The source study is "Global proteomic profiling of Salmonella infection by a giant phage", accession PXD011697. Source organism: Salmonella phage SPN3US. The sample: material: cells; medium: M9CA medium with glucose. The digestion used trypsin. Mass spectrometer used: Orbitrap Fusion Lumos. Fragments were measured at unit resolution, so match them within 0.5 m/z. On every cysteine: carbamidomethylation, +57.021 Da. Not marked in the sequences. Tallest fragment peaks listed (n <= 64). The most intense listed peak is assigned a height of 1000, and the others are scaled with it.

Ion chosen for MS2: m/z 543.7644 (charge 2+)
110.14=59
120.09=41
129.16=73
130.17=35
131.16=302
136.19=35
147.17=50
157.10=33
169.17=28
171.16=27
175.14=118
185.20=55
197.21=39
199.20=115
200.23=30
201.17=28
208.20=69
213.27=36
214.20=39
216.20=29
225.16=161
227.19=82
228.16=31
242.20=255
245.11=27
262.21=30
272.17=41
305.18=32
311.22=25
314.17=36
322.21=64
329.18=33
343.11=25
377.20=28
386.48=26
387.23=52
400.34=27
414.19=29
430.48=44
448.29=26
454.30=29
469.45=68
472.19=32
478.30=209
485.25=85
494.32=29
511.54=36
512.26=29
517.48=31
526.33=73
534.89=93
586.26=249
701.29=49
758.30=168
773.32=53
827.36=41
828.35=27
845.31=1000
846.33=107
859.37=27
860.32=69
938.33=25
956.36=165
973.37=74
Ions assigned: 175.14 y1 | 322.21 y2 | 485.25 y3 | 586.26 y4 | 701.29 y5 | 758.30 y6 | 845.31 y7 | 973.37 y8 | 242.20 b2 | 329.18 b3 | 157.10 y1-18 | 305.18 y2-17 | 827.36 y7-18 | 956.36 y8-17 | 478.30 y8-18^2+ | 225.16 b2-17 | 311.22 b3-18 | 214.20 a2 | 534.89 p-18^2+ | 120.09 immonium F | 136.19 immonium Y | 846.33 y7 isotope
Top candidate: LQSGDTYFR
Probability: 99%
Chemical formula: C48H71N13O16; Theoretical neutral mass: 1085.5142 Da; Mass error: +0.1 ppm; Bond coverage: 8 of 8; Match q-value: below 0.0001; Order not fixed by the main ion series: none